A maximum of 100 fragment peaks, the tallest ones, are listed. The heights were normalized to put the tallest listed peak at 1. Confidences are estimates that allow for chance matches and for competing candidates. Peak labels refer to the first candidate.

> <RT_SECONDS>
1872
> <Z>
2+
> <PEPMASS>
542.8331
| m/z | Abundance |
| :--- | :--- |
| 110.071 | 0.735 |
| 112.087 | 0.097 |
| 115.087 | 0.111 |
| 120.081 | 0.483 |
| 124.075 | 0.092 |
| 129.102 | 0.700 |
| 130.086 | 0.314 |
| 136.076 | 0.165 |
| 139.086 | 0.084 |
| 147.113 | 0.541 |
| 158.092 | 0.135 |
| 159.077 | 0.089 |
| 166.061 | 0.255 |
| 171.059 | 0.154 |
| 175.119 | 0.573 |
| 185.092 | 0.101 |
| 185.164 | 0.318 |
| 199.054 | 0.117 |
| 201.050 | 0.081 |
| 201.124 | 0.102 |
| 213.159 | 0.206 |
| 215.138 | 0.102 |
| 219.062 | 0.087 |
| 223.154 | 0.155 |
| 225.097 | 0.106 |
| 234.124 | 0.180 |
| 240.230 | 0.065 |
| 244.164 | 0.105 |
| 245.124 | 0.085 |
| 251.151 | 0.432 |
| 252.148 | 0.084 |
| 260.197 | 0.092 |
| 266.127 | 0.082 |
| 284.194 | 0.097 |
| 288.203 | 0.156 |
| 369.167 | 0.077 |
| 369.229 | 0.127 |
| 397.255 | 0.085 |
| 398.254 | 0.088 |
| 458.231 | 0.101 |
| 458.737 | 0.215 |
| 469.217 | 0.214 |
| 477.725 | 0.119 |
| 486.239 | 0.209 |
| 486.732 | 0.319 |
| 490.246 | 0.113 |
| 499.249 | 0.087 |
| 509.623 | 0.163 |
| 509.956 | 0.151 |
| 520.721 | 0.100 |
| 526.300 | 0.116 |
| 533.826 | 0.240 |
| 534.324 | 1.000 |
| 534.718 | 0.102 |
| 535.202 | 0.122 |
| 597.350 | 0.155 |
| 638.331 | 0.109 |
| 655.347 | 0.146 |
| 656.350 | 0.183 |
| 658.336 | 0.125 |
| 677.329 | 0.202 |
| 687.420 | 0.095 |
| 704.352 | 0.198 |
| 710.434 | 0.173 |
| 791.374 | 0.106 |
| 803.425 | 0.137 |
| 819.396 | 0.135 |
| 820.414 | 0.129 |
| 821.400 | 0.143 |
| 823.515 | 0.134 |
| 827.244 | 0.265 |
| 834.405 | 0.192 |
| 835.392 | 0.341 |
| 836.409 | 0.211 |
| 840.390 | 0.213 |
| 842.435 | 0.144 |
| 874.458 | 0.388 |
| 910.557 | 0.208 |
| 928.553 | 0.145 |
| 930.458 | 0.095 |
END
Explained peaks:
- y1, 175.119
- y6, 687.420
- y8, 928.553
- b3, 398.254
- b4, 526.300
- b5, 597.350
- b6, 710.434
- b7, 823.515
- b8, 910.557
- y1-NH3, 158.092
- y2-NH3, 245.124
- precursor-H2O++, 533.826
- precursor-NH3++, 534.324
- imm. R-NH3, 112.087
Rank 1: RLQQALLSR (firm)
Cleavages seen: 7 of 8; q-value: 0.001

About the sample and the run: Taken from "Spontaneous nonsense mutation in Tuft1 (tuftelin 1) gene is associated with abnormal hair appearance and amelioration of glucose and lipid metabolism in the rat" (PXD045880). Sampled organism(s): Rattus norvegicus. The proteins underwent trypsin digestion. Acquired on Orbitrap Exploris 480 with HCD.